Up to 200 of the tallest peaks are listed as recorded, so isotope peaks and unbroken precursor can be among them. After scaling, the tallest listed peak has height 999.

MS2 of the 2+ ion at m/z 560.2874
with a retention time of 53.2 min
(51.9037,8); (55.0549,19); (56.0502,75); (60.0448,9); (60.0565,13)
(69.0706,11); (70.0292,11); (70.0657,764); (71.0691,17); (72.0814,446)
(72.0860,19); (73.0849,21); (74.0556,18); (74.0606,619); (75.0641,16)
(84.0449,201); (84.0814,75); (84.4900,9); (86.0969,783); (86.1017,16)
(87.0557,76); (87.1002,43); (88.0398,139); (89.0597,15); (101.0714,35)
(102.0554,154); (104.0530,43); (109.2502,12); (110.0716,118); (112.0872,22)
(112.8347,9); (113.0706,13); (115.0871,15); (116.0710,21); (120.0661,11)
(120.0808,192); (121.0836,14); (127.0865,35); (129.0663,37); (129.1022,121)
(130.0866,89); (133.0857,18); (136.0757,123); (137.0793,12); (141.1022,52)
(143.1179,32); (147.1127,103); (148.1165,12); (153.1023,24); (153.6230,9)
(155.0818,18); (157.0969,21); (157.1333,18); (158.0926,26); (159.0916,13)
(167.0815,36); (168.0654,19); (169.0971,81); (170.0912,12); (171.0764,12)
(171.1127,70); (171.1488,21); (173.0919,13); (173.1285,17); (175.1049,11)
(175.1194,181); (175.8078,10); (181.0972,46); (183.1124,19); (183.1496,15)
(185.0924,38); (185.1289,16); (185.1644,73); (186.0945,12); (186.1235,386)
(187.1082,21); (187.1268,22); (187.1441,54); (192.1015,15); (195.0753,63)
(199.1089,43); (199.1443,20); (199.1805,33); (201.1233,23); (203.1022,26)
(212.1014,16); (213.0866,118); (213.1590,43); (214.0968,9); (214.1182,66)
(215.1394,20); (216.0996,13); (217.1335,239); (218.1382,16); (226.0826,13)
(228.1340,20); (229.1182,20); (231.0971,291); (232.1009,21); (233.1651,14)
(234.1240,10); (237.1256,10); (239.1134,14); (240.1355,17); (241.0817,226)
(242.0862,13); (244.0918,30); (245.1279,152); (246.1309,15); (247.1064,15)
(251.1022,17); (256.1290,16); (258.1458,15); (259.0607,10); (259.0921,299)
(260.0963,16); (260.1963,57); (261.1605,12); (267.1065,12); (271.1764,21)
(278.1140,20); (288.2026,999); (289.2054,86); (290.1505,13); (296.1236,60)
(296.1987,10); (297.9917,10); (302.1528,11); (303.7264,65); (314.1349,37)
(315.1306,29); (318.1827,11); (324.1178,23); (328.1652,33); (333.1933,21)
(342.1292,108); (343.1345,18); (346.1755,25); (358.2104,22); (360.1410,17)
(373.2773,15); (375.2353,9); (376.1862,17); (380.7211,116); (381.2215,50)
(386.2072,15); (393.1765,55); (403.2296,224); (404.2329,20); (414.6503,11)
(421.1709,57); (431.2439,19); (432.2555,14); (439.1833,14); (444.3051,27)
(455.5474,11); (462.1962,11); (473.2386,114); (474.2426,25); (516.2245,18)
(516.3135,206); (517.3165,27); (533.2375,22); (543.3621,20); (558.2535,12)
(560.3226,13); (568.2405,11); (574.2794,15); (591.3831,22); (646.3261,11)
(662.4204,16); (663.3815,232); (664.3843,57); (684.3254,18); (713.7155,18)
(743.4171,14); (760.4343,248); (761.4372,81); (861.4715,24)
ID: EETPFLDLR, 0.99
Modified residues: none
Formula: C50H78N12O17
Theoretical neutral mass: 1118.5608 Da
Explained intensity: 64%
Backbone bonds with an ion: 7 of 8
Fragment annotation: 70.07 immonium P | 71.07 immonium P iso1 | 74.06 immonium T | 75.06 immonium T iso1 | 84.04 immonium E-H2O | 86.10 immonium L/I | 87.10 immonium L/I iso1 | 88.04 immonium D | 102.06 a1 | 112.09 immonium R-NH3 | 120.08 immonium F | 121.08 immonium F iso1 | 158.09 y1-NH3 | 171.11 int TP-CO | 175.12 y1 | 181.10 int TP-H2O | 199.11 int TP | 201.12 int LD-CO | 217.13 int PF-CO | 218.14 int PF-CO iso1 | 229.12 int LD | 231.10 a2 | 232.10 a2 iso1 | 233.17 int FL-CO | 241.08 b2-H2O | 242.09 b2-H2O iso1 | 245.13 int PF | 246.13 int PF iso1 | 259.09 b2 | 260.10 b2 iso1 | 261.16 int FL | 271.18 y2-NH3 | 288.20 y2 | 289.21 y2 iso1 | 328.17 int TPF-H2O | 342.13 b3-H2O | 343.13 b3-H2O iso1 | 346.18 int TPF | 358.21 int PFL | 360.14 b3 | 376.19 int FLD | 380.72 y6++ | 381.22 y6++ iso1 | 386.21 y3-NH3 | 403.23 y3 | 404.23 y3 iso1 | 431.24 y7++ | 439.18 b4-H2O | 473.24 int PFLD | 474.24 int PFLD iso1 | 516.31 y4 | 517.32 y4 iso1 | 663.38 y5 | 664.38 y5 iso1 | 760.43 y6 | 761.44 y6 iso1

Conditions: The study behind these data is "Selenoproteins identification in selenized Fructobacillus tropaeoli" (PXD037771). Taxon: Fructobacillus tropaeoli. Experimental condition: strain: CRL 2034; material: cell-free extract; medium: MRSf; time: 24 h growth; extract: size-exclusion chromatography selenium peak fraction, trypsin digest. Proteins were subjected to digestion with trypsin. How were the spectra acquired? On Q Exactive HF, using HCD.